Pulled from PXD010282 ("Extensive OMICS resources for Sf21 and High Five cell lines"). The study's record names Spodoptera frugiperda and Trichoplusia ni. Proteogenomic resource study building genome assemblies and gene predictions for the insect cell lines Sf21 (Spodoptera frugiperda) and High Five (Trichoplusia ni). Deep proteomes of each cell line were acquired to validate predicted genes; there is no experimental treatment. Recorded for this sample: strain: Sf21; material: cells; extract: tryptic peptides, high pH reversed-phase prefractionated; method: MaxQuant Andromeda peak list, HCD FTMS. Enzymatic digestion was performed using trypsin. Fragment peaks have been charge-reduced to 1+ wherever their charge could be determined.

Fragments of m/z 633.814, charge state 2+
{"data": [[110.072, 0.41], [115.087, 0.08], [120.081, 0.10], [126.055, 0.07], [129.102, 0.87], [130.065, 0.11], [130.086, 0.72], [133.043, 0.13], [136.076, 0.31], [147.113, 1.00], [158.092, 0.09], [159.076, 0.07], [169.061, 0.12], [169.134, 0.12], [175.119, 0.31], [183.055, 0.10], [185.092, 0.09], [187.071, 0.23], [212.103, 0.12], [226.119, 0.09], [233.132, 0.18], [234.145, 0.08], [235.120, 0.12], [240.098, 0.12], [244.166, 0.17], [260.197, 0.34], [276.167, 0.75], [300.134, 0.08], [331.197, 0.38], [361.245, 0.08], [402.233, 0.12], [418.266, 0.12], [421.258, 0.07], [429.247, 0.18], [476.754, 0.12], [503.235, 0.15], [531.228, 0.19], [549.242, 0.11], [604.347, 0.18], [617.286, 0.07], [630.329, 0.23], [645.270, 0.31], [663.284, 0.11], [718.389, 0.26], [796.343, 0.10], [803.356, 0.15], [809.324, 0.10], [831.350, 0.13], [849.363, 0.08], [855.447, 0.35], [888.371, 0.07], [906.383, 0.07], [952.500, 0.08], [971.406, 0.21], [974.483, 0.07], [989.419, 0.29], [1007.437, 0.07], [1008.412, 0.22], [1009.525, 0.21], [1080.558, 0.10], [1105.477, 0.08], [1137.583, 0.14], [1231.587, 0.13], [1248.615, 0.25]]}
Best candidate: EGAGPHNWGTLK
Estimated confidence: 99%
Close rivals: none in contention
Calculated monoisotopic mass: 1265.6153 Da | Share of listed intensity explained: 57% | Observed mass: 1265.613 Da
Labelled peaks: y1 (147.113) | y1-H2O (129.102) | y1-NH3 (130.086) | imm. H (110.072) | y7 (855.447) | y2 (260.197) | b7-H2O (645.270) | b10-H2O (989.419) | y6 (718.389) | b2 (187.071) | y9 (1009.525) | b6-H2O (531.228) | y5 (604.347) | y11 (1137.583) | b8-H2O (831.350) | PH internal (235.120) | y4 (418.266) | b3-H2O (240.098) | y8++ (476.754) | b2-H2O (169.061) | b6 (549.242) | b7 (663.284) | y10 (1080.558) | AGP internal (226.119) | y3 (361.245) | b8 (849.363) | y8 (952.500) | b9 (906.383) | b9-H2O (888.371) | b10 (1007.437) | a2 (159.076)